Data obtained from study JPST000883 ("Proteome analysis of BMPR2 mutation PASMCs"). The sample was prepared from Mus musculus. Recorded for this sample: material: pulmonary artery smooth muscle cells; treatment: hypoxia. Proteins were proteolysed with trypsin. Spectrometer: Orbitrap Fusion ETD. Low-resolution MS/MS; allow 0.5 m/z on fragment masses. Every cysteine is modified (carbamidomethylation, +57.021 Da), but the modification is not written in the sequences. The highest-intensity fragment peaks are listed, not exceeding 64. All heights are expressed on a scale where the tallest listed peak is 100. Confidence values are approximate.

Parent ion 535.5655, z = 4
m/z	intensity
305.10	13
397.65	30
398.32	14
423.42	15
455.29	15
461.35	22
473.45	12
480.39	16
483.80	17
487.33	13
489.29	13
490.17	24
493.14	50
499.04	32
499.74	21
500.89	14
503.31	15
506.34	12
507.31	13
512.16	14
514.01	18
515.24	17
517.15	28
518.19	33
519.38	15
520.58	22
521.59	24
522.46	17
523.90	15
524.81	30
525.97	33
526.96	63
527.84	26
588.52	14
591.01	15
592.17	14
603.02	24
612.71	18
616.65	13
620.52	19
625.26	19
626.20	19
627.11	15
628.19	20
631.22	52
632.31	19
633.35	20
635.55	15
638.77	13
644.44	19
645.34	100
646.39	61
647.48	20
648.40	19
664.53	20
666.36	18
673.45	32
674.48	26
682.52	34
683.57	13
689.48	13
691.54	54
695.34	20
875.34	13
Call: VAKVEPAVSSIVNSIQVLASK
Assignment confidence: 99%
Explained intensity: 22%; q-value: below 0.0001; Order not fixed by the main ion series: V1-A7, S9-V12, N13-S14, V17-L18, A19-K21
Assignments:
305.10: y3
397.65: b8(2+)
517.15: y5
591.01: b12(2+)
645.34: y6
673.45: y13(2+)
682.52: b14-H2O(2+)
691.54: b14(2+)
695.34: b7